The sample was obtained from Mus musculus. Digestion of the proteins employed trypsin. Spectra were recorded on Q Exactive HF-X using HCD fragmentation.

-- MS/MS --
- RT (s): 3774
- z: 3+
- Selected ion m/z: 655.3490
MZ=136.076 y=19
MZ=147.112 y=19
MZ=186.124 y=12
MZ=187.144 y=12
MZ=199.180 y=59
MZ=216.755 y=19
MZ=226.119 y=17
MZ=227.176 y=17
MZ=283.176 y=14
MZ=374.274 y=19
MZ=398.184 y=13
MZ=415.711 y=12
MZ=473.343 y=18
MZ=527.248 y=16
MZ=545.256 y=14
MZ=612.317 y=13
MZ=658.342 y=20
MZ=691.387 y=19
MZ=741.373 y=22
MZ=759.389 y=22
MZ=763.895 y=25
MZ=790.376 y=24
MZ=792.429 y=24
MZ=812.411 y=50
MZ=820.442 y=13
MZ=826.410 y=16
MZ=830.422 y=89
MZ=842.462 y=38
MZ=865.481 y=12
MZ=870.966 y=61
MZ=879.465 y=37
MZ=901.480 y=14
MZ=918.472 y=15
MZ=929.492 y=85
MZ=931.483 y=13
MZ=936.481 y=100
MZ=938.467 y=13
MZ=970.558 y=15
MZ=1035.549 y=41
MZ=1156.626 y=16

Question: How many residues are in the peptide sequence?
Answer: The peptide has 18 residues.

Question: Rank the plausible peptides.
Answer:
1. M[Oxidation]LHFLTAVVGSTCDVKVK	very high, 99%

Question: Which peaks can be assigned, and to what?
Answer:
ion	m/z
y1	147.112
y3	374.274
b3	398.184
b7^2	415.711
y4	473.343
b4-H2O	527.248
b4	545.256
b5	658.342
y6	691.387
b6-H2O	741.373
b6	759.389
y7	792.429
b7-H2O	812.411
b7	830.422
y8	879.465
y9-H2O	918.472
b8	929.492
y9	936.481
y10	1035.549

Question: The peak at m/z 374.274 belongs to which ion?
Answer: The annotation at m/z 374.274 is y3, which stands for the last 3 residues (KVK), charge 1+.

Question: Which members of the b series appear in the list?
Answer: b3, b4, b5, b6, b7 and b8.

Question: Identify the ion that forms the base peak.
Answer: You are looking at y9 at m/z 936.481, which corresponds to the last 9 residues (GSTCDVKVK), charge 1+.